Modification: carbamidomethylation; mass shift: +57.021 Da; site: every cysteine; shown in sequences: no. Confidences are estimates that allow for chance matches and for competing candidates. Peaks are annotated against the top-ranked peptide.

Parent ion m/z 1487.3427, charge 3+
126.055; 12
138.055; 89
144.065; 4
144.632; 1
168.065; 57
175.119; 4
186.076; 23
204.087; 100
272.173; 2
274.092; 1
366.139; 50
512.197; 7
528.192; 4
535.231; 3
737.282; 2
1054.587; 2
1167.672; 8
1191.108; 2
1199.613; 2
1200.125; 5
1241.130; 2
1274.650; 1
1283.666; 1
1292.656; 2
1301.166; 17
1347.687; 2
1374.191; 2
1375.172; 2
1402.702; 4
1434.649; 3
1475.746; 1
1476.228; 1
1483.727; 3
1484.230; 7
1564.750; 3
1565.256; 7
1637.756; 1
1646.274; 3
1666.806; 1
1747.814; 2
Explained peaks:
y1 175.119
y4 535.231
y6 737.282
b9 1054.587
b10 1167.672
ox HexNAc fragment 138.055
ox HexNAc fragment 144.065
ox HexNAc-2H2O 168.065
ox HexNAc-H2O 186.076
ox HexNAc 204.087
ox HexHexNAc 366.139
ox HexHexNAcFuc 512.197
ox Hex2HexNAc 528.192
Y0 2+ 1199.613
Y1 2+ 1301.166
Y1+Fuc 2+ 1374.191
Y2 2+ 1402.702
Y3 2+ 1483.727
Y4 2+ 1564.750
Y0 2+ 13C 1200.125
Y3 2+ 13C 1484.230
Y4 2+ 13C 1565.256
Hits:
1. KIESINQQLLPLGNISDNMDR carrying about 2061 Da of N-glycan of unsettled composition, taking the precursor as the M+1 isotope peak | probable, 90%
Neutral mass: 4459.006 Da

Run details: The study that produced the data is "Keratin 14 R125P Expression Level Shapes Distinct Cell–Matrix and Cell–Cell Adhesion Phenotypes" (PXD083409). The sample comes from Homo sapiens. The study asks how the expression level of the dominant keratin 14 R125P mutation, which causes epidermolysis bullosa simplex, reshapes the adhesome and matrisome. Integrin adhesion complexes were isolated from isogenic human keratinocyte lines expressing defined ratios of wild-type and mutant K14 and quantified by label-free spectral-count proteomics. Cleaved with trypsin. Measured on Q Exactive HF.